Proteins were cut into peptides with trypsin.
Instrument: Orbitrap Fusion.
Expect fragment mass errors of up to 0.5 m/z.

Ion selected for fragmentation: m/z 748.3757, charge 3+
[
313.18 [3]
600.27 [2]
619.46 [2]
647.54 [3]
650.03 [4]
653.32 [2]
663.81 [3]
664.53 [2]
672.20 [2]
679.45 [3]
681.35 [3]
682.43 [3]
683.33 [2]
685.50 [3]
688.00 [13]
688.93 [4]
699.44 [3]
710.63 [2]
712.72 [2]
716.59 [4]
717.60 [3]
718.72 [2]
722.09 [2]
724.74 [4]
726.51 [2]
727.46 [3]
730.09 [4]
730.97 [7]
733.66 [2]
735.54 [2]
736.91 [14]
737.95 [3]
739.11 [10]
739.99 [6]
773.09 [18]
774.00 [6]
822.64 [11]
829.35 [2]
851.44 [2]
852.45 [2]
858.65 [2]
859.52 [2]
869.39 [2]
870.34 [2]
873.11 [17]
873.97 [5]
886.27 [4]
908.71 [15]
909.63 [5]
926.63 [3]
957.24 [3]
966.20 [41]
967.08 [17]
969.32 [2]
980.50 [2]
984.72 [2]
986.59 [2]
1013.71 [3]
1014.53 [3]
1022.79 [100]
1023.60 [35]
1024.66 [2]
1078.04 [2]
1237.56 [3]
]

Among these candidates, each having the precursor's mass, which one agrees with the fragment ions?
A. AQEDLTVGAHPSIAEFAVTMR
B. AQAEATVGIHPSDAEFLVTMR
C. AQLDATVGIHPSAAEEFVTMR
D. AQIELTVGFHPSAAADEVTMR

Best fit: C
Looking at matched b and y ions, we get 5 for A, 7 for B, 16 for C and 6 for D.

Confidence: 0.99
Assignments:
mz,ion
313.18,b3+
600.27,b6+
619.46,y11++
653.32,y5+
681.35,b7-H2O+
688.00,y12++
699.44,b7+
773.09,y14++
822.64,y15++
851.44,b9-H2O+
873.11,y16++
908.71,y17++
966.20,y18++
1022.79,y19++
1237.56,y11+